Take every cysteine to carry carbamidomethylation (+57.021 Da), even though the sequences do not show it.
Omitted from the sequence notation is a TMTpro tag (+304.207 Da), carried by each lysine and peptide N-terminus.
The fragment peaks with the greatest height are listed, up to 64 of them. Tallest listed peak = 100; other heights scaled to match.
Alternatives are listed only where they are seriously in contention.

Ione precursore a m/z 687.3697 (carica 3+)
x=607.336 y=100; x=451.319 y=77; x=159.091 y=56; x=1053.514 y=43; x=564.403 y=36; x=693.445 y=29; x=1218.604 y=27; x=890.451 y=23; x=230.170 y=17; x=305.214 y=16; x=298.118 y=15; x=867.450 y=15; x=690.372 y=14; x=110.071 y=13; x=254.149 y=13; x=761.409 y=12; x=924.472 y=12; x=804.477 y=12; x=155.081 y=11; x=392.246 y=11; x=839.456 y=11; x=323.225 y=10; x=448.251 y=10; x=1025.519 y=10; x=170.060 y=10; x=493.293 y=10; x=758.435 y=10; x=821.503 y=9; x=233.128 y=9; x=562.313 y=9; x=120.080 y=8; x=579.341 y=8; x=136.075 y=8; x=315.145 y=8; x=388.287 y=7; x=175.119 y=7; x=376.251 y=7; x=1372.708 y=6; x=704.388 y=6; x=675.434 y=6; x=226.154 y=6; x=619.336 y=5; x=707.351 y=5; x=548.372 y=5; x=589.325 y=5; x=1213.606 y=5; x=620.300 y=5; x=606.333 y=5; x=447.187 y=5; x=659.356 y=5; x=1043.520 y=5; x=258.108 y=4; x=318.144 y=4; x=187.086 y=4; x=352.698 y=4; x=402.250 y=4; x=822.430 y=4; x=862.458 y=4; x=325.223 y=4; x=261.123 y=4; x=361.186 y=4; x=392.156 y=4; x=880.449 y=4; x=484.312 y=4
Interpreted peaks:
y1: 451.319
y2: 564.403
y3: 693.445
y4: 821.503
b1: 392.246
b2: 493.293
b3: 607.336
b4: 704.388
b5: 867.450
b6: 924.472
b7: 1053.514
y3-H2O: 675.434
y4-NH3: 804.477
y4-H2O^2: 402.250
b3-H2O: 589.325
a3: 579.341
a5: 839.456
a7: 1025.519
int(PY-CO): 233.128
int(QE): 258.108
int(PY): 261.123
int(WQ): 315.145
int(PYG): 318.144
int(PYGE): 447.187
imm Y: 136.075
imm W: 159.091
whole tag: 305.214
Proposed peptide: STNPYGEWQEIK - 0.99
Modified residues: only the fixed ones
Calculated monoisotopic mass: 2059.0872 Da
Bond coverage: 11 of 11
Order not shown by the fragments: none

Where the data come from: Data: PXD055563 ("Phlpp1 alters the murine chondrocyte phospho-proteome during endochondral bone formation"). organism=Mus musculus. Sample conditions: material: chondrocytes; extract: total protein (unenriched); fraction: 01. Protein cleavage by trypsin. Spectra from Orbitrap Fusion Lumos.